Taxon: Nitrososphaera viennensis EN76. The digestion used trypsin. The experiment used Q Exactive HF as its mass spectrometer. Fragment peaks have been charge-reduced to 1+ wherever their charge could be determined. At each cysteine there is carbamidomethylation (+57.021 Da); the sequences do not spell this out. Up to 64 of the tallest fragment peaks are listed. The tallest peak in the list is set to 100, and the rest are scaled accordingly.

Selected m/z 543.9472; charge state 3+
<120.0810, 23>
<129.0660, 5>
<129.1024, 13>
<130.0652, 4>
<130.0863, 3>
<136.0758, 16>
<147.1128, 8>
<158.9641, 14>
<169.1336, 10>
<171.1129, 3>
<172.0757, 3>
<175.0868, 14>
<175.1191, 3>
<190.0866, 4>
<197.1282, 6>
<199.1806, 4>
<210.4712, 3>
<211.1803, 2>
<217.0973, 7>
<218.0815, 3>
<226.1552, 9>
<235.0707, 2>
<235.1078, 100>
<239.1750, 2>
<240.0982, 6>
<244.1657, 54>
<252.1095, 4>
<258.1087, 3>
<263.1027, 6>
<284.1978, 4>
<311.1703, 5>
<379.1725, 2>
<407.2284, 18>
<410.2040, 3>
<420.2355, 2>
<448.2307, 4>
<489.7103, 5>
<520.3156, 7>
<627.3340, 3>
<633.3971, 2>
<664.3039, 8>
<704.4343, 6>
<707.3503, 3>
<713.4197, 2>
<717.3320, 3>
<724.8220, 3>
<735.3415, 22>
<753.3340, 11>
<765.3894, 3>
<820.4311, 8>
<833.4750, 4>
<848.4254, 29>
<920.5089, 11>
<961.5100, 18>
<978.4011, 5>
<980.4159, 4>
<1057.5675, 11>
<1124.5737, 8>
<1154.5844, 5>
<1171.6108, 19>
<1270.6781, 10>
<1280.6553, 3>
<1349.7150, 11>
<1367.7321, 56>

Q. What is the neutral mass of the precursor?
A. The expression (m/z − 1.00728) × 3 evaluates to 1628.820 Da.

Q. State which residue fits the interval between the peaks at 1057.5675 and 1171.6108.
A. The match is asparagine (N): gap 114.0433, residue mass 114.0429.

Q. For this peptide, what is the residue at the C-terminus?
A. Lysine, symbol K.

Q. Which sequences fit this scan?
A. DFPVNHSEAIIYPK
Match confidence: almost certain

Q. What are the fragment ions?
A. 147.11: y1; 244.17: y2; 407.23: y3; 520.32: y4; 633.40: y5; 704.43: y6; 833.48: y7; 920.51: y8; 1057.57: y9; 1171.61: y10; 1270.68: y11; 1367.73: y12; 263.10: b2; 129.10: y1-H2O; 130.09: y1-NH3; 226.16: y2-H2O; 1154.58: y10-NH3; 627.33: y11-NH3++; 1349.72: y12-H2O; 980.42: b9-NH3; 235.11: a2; 169.13: internal-PV-CO; 197.13: internal-PV; 252.11: internal-NH; 311.17: internal-PVN; 448.23: internal-PVNH; 664.30: internal-PVNHSE; 120.08: Imm-F; 136.08: Imm-Y

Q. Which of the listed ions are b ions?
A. b2.

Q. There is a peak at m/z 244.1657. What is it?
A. m/z 244.1657 is labelled y2, which refers to the last 2 residues (PK), charge 1+.